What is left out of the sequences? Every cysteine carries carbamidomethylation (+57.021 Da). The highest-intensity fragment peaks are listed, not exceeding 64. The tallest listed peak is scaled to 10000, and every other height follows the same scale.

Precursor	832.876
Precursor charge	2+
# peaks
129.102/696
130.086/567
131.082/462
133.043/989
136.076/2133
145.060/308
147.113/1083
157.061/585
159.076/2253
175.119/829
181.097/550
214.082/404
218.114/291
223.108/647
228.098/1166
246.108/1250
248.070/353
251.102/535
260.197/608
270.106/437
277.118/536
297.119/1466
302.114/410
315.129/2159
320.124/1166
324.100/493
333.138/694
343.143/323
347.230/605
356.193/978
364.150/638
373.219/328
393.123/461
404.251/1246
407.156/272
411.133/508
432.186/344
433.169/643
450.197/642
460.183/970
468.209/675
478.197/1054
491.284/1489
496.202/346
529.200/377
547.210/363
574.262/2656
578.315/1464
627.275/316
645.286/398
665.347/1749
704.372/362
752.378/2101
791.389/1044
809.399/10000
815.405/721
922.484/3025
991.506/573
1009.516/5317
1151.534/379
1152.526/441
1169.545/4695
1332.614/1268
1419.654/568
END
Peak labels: 147.113 is y1 +K, 260.197 is y2 +L, 347.230 is y3 +S, 404.251 is y4 +G, 491.284 is y5 +S, 578.315 is y6 +S, 665.347 is y7 +S, 752.378 is y8 +S, 809.399 is y9 +G, 922.484 is y10 +I, 1009.516 is y11 +S, 1169.545 is y12 +C, 1332.614 is y13 +Y, 1419.654 is y14 +S, 159.076 is b2 +TG, 246.108 is b3 +S, 333.138 is b4 +S, 496.202 is b5 +Y, 129.102 is y1-H2O, 130.086 is y1-NH3, 791.389 is y9-H2O, 991.506 is y11-H2O, 1151.534 is y12-H2O, 1152.526 is y12-NH3, 228.098 is b3-H2O, 315.129 is b4-H2O, 478.197 is b5-H2O, 131.082 is a2, 218.114 is a3, 468.209 is a5, 145.060 is int GS, 223.108 is int SY-CO, 248.070 is int CS, 251.102 is int SY, 324.100 is int YC, 393.123 is int SYC-H2O, 411.133 is int SYC, 133.043 is immonium C(cam), 136.076 is immonium Y
Putative peptide: TGSSYCSIGSSSSGSLK, 99%
Modified residues: only the fixed ones | Formula: C66H109N19O29S | Theoretical neutral mass: 1663.7359 Da | Matched intensity: 77% | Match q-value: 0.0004 | Order taken from the database: T1-G2

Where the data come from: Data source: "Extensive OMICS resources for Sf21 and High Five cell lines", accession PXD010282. Organisms in this study: Spodoptera frugiperda and Trichoplusia ni. Conditions of this sample: strain: Sf21; material: cells; extract: tryptic peptides, high pH reversed-phase prefractionated; method: MaxQuant Andromeda peak list, HCD FTMS. Enzyme: trypsin. Note that fragments of known charge are reported as if singly charged.